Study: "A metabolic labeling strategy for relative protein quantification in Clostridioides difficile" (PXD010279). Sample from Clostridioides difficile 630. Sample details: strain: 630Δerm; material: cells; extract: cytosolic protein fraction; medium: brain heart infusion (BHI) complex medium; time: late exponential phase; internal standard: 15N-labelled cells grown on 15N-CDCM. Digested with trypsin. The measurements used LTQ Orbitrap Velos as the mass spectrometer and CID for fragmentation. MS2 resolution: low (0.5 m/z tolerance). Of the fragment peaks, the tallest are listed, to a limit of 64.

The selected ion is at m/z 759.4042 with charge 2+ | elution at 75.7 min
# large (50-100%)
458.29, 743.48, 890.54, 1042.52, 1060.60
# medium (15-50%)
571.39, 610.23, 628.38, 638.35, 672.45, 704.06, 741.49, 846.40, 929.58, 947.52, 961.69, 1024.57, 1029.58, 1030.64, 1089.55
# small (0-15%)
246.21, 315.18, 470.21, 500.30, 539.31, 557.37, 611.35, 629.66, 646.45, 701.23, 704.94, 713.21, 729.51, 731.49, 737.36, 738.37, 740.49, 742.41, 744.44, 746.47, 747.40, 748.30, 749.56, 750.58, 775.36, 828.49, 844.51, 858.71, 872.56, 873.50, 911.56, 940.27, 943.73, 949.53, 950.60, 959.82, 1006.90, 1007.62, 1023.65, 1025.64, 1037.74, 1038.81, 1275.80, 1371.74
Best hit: EIWQAFATLPDVK - near certain
Mods: none
Elemental formula: C72H108N16O20
Precursor mass error: +0.8 ppm
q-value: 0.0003
Measured neutral mass: 1516.794 Da
Order not shown by the fragments: E1-I2, P10-D11
Interpreted peaks:
246.21,y2
458.29,y4
539.31,b4-H2O
557.37,b4
571.39,y5
610.23,b5-H2O
628.38,b5
638.35,y11++
672.45,y6
743.48,y7
744.44,y7 M+1
747.40,a6
775.36,b6
828.49,b7-H2O
846.40,b7
872.56,y8-H2O
890.54,y8
929.58,b8-H2O
947.52,b8
961.69,y9
1042.52,b9-H2O
1060.60,b9
1089.55,y10
1275.80,y11
1371.74,b12